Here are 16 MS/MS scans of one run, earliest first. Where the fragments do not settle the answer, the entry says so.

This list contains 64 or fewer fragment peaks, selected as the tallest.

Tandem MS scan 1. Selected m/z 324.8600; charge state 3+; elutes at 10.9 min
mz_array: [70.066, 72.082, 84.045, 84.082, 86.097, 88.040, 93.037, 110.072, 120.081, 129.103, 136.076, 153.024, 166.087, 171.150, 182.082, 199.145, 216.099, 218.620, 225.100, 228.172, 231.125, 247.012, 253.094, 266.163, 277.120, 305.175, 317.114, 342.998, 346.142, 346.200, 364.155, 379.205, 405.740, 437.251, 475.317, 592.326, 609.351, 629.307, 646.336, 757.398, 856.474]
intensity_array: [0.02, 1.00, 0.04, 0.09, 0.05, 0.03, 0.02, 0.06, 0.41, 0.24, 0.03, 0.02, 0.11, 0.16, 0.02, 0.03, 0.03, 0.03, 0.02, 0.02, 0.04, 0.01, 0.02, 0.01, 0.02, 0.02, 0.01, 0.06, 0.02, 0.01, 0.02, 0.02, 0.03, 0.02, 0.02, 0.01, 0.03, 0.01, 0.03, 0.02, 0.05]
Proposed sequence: VVKKHSQF (prob. 85%)
Fragment ions:
166.087,y1
646.336,y5
437.251,y7++
199.145,b2
228.172,b4++
277.120,y2-NH3
364.155,y3-NH3
629.307,y5-NH3
757.398,y6-NH3
379.205,y6-NH3++
856.474,y7-NH3
171.150,a2
216.099,int. SQ
225.100,int. HS
266.163,int. KH
72.082,V immonium
84.045,Q-NH3 immonium
84.082,K-NH3 immonium
110.072,H immonium
120.081,F immonium

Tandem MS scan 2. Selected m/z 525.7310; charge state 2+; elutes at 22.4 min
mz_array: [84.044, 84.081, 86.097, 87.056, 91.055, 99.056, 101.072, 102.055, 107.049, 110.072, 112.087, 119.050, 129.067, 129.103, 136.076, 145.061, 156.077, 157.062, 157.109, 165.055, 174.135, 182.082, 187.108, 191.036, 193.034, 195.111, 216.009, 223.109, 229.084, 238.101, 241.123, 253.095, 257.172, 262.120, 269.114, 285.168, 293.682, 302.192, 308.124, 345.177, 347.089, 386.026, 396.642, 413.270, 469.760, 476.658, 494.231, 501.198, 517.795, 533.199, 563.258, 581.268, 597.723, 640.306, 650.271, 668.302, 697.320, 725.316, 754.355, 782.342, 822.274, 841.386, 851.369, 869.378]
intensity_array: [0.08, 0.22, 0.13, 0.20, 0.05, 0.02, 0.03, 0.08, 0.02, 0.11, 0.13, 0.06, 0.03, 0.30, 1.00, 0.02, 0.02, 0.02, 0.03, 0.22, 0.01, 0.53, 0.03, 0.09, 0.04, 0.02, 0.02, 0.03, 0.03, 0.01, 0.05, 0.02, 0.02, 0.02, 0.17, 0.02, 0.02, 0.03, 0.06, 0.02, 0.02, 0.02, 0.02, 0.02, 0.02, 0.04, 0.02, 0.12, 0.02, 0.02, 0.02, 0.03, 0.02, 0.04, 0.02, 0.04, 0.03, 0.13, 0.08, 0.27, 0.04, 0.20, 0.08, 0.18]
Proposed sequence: RYSSSSGGSY (prob. 95%)
Fragment ions:
182.082,y1
269.114,y2
494.231,b4
581.268,b5
668.302,b6
725.316,b7
782.342,b8
869.378,b9
308.124,y3-H2O
563.258,b5-H2O
851.369,b9-H2O
640.306,a6
841.386,a9
145.061,int. SG
112.087,R-NH3 immonium
136.076,Y immonium

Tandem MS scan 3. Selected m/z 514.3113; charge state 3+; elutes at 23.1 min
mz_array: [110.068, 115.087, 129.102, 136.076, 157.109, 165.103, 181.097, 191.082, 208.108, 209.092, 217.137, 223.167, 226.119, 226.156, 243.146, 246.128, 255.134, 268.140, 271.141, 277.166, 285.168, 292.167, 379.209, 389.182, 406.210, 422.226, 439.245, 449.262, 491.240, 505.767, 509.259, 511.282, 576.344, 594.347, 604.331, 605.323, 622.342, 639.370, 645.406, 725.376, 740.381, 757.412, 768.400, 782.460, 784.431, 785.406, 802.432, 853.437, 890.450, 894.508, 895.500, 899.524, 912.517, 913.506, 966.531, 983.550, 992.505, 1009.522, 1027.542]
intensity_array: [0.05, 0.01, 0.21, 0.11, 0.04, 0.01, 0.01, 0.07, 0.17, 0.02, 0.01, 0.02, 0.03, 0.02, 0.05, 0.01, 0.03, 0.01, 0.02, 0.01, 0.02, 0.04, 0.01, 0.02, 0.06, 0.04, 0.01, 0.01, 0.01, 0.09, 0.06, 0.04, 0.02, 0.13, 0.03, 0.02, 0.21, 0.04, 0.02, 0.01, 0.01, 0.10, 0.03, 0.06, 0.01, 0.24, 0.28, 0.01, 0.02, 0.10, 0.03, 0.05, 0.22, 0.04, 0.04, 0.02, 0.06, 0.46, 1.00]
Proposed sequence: no peptide assigned

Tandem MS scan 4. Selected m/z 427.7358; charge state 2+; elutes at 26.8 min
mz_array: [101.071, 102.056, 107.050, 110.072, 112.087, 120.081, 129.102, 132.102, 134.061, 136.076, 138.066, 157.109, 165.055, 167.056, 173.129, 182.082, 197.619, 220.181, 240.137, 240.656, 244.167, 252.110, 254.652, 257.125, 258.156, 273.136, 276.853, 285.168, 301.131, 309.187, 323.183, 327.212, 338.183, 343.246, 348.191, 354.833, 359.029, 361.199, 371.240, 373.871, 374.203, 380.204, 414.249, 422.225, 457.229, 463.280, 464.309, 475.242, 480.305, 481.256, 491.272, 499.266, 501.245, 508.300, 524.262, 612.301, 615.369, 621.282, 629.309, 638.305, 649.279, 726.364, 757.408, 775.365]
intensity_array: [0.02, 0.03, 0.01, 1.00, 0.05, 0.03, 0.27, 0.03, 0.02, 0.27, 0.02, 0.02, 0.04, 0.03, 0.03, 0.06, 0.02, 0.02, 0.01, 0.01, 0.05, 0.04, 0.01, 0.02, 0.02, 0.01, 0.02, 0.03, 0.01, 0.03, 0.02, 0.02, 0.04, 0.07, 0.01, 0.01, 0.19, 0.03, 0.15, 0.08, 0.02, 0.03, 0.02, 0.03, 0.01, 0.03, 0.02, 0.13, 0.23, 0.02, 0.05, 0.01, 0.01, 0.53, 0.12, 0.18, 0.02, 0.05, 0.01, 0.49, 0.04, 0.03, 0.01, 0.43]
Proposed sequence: no peptide assigned

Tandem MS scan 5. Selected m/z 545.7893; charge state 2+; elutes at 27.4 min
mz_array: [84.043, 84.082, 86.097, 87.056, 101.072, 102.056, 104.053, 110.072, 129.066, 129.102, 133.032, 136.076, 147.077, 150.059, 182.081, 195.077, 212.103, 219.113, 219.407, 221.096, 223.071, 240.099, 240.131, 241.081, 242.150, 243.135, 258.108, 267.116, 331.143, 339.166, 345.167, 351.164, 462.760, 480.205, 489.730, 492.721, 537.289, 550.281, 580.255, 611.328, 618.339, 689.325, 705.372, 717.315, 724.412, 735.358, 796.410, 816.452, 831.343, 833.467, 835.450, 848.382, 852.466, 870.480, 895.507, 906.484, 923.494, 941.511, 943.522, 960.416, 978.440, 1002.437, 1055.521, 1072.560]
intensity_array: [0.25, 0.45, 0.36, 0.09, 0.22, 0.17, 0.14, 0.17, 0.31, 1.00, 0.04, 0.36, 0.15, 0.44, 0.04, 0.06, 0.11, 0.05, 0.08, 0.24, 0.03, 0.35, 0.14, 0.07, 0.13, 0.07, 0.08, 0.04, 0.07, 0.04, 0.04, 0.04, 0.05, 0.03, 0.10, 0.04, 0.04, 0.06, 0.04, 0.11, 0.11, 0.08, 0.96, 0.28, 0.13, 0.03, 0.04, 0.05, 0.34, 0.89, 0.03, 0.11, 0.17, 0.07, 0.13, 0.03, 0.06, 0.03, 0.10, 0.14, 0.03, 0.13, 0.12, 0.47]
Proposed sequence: EQKSRIQAM (prob. 95%)
Fragment ions:
150.059,y1
221.096,y2
618.339,y5
705.372,y6
833.467,y7
258.108,b2
870.480,b7
941.511,b8
331.143,y3-H2O
943.522,y8-H2O
240.099,b2-H2O
241.081,b2-NH3
611.328,b5-H2O
724.412,b6-H2O
852.466,b7-H2O
102.056,a1
242.150,int. IQ
84.082,K-NH3 immonium
86.097,L/I immonium
101.072,Q immonium
104.053,M immonium

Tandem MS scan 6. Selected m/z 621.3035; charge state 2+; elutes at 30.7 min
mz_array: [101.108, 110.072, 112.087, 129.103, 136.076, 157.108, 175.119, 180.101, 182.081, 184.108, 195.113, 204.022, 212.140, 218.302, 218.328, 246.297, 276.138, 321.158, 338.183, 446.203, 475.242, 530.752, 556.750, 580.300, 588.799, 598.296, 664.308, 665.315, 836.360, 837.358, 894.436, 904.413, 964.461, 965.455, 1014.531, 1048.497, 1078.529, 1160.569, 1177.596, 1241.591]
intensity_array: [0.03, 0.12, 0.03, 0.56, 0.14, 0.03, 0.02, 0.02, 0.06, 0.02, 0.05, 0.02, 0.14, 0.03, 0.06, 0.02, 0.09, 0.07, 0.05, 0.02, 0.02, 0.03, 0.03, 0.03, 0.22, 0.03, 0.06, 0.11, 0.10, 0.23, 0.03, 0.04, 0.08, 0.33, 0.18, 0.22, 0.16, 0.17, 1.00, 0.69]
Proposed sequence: unassigned

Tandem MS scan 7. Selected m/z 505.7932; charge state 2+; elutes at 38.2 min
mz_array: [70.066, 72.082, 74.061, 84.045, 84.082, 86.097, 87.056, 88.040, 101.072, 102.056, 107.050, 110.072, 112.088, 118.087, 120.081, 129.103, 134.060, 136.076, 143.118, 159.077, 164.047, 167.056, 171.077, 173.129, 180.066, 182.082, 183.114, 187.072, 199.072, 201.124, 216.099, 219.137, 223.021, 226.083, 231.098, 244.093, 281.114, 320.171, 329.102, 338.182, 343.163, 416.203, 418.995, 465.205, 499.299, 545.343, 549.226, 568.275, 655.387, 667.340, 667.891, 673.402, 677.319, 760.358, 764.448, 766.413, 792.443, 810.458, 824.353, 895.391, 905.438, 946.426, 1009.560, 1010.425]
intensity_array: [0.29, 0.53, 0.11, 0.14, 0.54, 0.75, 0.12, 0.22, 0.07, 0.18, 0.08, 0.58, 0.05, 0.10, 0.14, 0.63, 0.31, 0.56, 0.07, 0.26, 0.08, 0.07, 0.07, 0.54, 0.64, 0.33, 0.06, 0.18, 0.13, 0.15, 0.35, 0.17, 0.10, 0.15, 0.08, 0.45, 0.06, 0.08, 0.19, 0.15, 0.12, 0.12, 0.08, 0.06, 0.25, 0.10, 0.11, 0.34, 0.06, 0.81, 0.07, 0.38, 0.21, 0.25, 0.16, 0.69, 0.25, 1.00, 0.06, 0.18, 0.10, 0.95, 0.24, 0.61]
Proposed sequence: SLHQRGLTV (prob. 85%)
Fragment ions:
118.087,y1
219.137,y2
545.343,y5
673.402,y6
810.458,y7
201.124,b2
338.182,b3
792.443,b7
655.387,y6-H2O
183.114,b2-H2O
320.171,b3-H2O
173.129,a2
72.082,V immonium
74.061,T immonium
84.045,Q-NH3 immonium
86.097,L/I immonium
101.072,Q immonium
110.072,H immonium
112.088,R-NH3 immonium

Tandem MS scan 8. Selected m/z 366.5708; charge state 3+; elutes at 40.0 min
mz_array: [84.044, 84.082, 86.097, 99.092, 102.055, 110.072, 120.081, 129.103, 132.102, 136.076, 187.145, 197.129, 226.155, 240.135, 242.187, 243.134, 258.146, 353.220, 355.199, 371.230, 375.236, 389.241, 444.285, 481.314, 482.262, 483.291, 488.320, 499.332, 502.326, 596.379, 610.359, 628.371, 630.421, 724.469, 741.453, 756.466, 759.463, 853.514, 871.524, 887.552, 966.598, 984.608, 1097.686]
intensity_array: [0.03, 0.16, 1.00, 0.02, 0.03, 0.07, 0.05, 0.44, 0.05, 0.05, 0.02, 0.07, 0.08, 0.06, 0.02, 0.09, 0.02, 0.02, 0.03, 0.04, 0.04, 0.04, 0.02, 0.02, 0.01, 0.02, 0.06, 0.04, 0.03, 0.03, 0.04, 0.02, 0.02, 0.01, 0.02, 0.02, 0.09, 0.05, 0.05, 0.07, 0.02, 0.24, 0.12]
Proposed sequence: LPKEKLKEL (prob. 99%)
Fragment ions:
132.102,y1
389.241,y3
502.326,y4
630.421,y5
759.463,y6
887.552,y7
444.285,y7++
984.608,y8
596.379,b5
966.598,b8
243.134,y2-H2O
371.230,y3-H2O
741.453,y6-H2O
226.155,int. PK
240.135,int. KE-H2O
242.187,int. KL
258.146,int. KE
355.199,int. PKE
483.291,int. PKEK
724.469,int. PKEKLK
84.044,E-H2O immonium
84.082,K-NH3 immonium
86.097,L/I immonium
102.055,E immonium

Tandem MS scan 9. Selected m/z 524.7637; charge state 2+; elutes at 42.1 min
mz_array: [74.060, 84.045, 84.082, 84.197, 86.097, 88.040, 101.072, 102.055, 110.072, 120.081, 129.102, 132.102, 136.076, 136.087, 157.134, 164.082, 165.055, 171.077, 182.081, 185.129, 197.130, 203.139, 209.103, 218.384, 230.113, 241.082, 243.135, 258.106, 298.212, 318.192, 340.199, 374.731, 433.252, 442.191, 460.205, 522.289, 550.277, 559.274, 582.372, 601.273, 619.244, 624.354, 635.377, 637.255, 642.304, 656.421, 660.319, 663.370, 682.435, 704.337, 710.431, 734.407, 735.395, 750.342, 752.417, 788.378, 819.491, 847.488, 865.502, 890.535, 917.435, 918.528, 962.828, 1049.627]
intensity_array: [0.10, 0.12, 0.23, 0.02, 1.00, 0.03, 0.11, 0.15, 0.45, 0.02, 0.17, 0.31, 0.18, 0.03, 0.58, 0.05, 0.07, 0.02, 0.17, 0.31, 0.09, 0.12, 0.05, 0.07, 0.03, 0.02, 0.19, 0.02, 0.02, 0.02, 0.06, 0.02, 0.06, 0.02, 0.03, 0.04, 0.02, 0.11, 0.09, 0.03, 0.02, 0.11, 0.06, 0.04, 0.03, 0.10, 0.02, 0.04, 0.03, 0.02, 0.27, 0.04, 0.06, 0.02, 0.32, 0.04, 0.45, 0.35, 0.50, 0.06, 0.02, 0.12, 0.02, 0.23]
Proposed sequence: KSDEVTQEI (prob. 90%)
Fragment ions:
132.102,y1
460.205,b4
559.274,b5
660.319,b6
788.378,b7
243.135,y2-H2O
442.191,b4-H2O
642.304,b6-H2O
74.060,T immonium
84.045,E-H2O immonium
84.082,K-NH3 immonium
86.097,L/I immonium
88.040,D immonium
101.072,Q immonium
102.055,E immonium
Likely also present: ALLQRQHAL/2 at m/z 525.32, with b2 185.129, y2 203.139, b3 298.212, y3 340.199, b5 582.372, y5 624.354, b6 710.431, y6 752.417, b7 847.488, y7 865.502, b8 918.528

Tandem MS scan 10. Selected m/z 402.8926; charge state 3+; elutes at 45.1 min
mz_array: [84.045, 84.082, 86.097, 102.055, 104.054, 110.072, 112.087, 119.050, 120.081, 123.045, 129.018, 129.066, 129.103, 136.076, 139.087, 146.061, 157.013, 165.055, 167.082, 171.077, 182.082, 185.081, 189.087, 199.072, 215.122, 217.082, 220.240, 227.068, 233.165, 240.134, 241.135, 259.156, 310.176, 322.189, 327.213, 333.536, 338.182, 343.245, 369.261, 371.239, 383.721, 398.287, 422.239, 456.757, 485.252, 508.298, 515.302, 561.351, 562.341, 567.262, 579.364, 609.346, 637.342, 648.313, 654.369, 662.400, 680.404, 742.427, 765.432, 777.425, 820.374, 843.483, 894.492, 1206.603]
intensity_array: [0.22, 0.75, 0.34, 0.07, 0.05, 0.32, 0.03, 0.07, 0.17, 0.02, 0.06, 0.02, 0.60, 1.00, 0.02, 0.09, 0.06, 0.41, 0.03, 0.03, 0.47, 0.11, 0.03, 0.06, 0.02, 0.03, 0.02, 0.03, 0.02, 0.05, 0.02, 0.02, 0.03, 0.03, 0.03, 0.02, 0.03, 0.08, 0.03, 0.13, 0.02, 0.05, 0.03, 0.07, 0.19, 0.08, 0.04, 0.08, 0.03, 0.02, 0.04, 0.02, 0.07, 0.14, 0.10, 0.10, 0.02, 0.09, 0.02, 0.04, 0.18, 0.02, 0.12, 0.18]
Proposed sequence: RTIHEKFLY (prob. 95%)
Fragment ions:
182.082,y1
371.239,b3
508.298,b4
637.342,b5
765.432,b6
456.757,b7++
894.492,b7-H2O
343.245,a3
609.346,a5
84.045,E-H2O immonium
84.082,K-NH3 immonium
86.097,L/I immonium
102.055,E immonium
110.072,H immonium
112.087,R-NH3 immonium
120.081,F immonium
136.076,Y immonium

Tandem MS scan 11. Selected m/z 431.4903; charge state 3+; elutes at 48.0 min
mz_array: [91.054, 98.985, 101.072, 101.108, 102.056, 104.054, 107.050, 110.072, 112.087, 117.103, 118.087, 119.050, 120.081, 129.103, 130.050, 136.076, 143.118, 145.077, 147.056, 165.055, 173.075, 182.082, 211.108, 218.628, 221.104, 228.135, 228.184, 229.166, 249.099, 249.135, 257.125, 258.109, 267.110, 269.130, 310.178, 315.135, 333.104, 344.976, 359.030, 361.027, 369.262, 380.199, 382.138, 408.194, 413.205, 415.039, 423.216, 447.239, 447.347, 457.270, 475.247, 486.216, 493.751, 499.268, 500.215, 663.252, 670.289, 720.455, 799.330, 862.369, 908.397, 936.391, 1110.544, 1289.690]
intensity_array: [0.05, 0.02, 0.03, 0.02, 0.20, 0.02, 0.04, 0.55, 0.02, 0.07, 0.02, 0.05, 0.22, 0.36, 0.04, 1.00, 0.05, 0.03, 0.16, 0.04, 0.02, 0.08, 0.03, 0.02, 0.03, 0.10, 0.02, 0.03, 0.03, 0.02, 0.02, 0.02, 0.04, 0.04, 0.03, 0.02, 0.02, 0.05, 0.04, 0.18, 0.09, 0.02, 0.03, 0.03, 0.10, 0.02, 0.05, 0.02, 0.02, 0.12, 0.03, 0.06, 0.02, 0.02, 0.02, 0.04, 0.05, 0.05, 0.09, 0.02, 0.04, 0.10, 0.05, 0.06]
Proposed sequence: no confident match

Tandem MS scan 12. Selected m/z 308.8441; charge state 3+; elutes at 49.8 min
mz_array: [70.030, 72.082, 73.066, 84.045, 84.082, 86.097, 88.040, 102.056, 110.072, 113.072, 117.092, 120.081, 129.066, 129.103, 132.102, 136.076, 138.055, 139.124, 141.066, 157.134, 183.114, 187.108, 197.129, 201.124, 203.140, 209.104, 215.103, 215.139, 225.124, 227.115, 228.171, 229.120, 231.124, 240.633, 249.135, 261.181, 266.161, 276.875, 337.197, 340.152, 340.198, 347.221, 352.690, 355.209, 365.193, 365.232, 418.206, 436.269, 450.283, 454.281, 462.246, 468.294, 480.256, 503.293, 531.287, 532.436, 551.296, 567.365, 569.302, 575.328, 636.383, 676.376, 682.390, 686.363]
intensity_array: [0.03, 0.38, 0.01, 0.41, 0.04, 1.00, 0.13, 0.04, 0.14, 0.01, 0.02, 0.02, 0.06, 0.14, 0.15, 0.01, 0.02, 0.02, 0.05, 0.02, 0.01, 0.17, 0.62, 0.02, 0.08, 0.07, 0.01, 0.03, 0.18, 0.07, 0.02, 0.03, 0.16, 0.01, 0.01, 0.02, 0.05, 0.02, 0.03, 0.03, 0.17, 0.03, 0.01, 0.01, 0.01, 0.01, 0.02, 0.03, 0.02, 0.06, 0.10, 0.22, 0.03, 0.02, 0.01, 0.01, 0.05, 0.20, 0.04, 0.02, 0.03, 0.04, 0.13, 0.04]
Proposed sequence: ELDVKHAL (prob. 99%)
Fragment ions:
132.102,y1
203.140,y2
340.198,y3
468.294,y4
567.365,y5
682.390,y6
450.283,y4-H2O
225.124,b2-H2O
340.152,b3-H2O
352.690,b6-H2O++
102.056,a1
215.139,a2
187.108,int. DV-CO
201.124,int. LD-CO
209.104,int. HA
215.103,int. DV
228.171,int. VK
229.120,int. LD
266.161,int. KH
337.197,int. KHA
365.232,int. VKH
436.269,int. VKHA
480.256,int. DVKH
72.082,V immonium
84.045,E-H2O immonium
84.082,K-NH3 immonium
86.097,L/I immonium
88.040,D immonium
110.072,H immonium

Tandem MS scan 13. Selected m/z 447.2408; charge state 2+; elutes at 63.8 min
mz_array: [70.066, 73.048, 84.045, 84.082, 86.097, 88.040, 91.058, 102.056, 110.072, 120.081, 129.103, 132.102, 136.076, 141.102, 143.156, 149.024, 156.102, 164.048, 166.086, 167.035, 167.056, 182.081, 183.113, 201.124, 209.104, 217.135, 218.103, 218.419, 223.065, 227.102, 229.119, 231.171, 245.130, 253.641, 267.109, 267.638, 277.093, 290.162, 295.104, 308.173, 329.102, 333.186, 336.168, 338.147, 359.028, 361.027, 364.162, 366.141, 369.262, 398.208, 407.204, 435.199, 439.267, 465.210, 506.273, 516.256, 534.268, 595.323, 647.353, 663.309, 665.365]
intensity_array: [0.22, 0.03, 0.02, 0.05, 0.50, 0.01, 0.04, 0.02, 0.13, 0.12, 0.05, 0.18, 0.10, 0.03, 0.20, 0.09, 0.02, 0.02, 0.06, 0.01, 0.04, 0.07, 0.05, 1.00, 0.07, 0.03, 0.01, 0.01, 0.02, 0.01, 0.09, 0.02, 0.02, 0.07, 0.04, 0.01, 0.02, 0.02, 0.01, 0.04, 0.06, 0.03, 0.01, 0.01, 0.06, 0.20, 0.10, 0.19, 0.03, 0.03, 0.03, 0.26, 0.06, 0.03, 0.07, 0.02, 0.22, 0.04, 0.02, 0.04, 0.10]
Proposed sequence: DLPEHAVL (prob. 50%)
Fragment ions:
132.102,y1
231.171,y2
439.267,y4
665.365,y6
333.186,y6++
229.119,b2
663.309,b6
647.353,y6-H2O
88.040,a1
201.124,a2
209.104,int. HA
227.102,int. PE
267.109,int. EH
308.173,int. HAV
338.147,int. EHA
364.162,int. PEH
435.199,int. PEHA
534.268,int. PEHAV
70.066,P immonium
84.045,E-H2O immonium
86.097,L/I immonium
102.056,E immonium
110.072,H immonium

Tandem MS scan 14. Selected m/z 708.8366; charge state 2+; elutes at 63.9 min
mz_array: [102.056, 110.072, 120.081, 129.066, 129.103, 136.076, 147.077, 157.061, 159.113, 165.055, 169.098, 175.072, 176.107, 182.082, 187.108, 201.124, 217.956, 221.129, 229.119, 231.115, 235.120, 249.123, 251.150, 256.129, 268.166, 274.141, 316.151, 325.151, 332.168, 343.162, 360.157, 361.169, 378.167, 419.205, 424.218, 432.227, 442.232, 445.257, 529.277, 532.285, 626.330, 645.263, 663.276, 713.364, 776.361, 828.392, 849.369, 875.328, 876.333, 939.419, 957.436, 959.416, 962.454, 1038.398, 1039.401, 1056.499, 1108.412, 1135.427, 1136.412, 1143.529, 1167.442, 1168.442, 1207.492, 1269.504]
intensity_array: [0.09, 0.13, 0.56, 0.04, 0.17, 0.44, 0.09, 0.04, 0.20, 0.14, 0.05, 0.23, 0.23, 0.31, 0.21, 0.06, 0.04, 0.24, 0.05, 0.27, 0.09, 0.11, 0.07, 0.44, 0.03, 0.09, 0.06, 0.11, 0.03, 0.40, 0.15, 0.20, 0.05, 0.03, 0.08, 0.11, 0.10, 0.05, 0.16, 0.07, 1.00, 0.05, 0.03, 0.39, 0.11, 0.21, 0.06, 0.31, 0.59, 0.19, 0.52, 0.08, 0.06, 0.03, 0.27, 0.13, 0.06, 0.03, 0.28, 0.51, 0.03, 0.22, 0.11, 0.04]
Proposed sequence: no confident match

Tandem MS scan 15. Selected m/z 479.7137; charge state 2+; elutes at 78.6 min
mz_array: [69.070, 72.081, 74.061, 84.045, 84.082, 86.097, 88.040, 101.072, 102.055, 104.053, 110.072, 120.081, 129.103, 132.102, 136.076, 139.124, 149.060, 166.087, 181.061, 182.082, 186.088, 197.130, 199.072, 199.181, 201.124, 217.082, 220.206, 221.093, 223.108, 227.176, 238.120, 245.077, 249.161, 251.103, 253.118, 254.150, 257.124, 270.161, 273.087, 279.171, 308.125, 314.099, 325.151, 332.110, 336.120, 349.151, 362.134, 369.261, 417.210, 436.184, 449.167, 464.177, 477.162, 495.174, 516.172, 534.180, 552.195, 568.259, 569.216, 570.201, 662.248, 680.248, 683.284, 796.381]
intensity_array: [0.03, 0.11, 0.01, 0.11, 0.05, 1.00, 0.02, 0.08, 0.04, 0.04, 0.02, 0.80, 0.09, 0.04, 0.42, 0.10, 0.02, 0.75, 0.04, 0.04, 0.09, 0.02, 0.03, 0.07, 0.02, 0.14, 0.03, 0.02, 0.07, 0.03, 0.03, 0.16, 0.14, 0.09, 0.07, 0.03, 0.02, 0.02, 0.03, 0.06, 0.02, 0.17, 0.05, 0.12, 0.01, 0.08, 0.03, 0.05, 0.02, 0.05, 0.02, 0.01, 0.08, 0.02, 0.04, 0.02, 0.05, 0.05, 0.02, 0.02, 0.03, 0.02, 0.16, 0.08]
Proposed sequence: DESYGQIF (prob. 95%)
Fragment ions:
166.087,y1
279.171,y2
245.077,b2
332.110,b3
495.174,b4
552.195,b5
680.248,b6
314.099,b3-H2O
477.162,b4-H2O
534.180,b5-H2O
662.248,b6-H2O
88.040,a1
217.082,a2
186.088,int. GQ
221.093,int. YG
223.108,int. SY-CO
251.103,int. SY
308.125,int. SYG
349.151,int. YGQ
436.184,int. SYGQ
84.045,E-H2O immonium
86.097,L/I immonium
101.072,Q immonium
102.055,E immonium
120.081,F immonium
136.076,Y immonium

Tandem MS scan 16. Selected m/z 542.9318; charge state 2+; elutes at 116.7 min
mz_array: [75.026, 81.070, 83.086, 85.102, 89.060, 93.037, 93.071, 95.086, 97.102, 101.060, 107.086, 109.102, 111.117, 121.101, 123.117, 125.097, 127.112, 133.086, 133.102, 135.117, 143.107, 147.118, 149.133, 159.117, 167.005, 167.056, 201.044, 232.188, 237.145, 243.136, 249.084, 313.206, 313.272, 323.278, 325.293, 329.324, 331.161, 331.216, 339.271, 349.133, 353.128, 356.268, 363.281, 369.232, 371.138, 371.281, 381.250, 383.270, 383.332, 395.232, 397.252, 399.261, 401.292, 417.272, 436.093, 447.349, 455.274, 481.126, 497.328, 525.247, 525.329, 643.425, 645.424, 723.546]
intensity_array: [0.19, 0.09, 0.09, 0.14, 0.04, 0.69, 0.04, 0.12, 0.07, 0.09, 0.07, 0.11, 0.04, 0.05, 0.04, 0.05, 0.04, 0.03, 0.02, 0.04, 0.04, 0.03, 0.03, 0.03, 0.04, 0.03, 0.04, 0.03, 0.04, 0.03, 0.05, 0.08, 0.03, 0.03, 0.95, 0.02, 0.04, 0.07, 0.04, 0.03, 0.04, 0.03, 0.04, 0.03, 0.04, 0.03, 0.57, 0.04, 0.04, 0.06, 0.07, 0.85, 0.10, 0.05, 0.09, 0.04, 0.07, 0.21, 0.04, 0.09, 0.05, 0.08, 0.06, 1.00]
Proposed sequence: not identified

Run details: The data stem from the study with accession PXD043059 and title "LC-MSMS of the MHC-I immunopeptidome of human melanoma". The sample was obtained from Homo sapiens. Sample conditions: extract: MHC class I immunoprecipitated peptides. Digestion enzyme: none used. The instrument in this experiment was orbitrap.